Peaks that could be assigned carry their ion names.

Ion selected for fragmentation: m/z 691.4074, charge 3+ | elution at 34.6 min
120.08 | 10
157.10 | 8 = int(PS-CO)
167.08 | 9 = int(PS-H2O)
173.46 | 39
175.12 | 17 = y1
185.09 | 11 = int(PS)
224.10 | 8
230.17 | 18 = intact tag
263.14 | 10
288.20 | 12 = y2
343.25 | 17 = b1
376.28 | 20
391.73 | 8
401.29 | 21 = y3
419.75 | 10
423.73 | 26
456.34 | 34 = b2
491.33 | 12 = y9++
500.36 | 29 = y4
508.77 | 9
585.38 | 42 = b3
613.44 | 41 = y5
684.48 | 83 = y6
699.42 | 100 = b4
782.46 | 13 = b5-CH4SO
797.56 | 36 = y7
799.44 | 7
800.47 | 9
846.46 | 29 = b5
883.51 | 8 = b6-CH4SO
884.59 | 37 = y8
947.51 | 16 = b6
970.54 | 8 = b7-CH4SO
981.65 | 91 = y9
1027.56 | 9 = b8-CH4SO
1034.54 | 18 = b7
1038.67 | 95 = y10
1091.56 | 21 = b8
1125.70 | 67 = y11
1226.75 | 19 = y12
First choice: [TMT6plex]-LIENM[Oxidation]TSGPSLALVLLR
P(correct): 0.99
Modifications: a TMT 6/10/11-plex tag on the N-terminus and oxidation on M5
Theoretical neutral mass: 2071.1914 Da
Error: +4.3 ppm
Backbone bonds with an ion: 16 of 16
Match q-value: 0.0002
Protein match: Thioredoxin domain-containing protein 3 (NME8, Q8N427)
Position in protein: 374-390
Stretches of unproven order: none

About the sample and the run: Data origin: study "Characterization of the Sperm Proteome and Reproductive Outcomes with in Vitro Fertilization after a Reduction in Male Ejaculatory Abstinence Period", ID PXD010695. In terms of species, the sample is from Homo sapiens. Sperm proteins digested with trypsin; label-free LC-MS/MS proteomics and analysis of lysine modifications (trimethyl, butyryl, propionyl, malonyl). The sample: material: sperm from semen; clinical group: normal. Proteins were cut into peptides with trypsin. Instrument used: Orbitrap Fusion. Fragmentation used: HCD.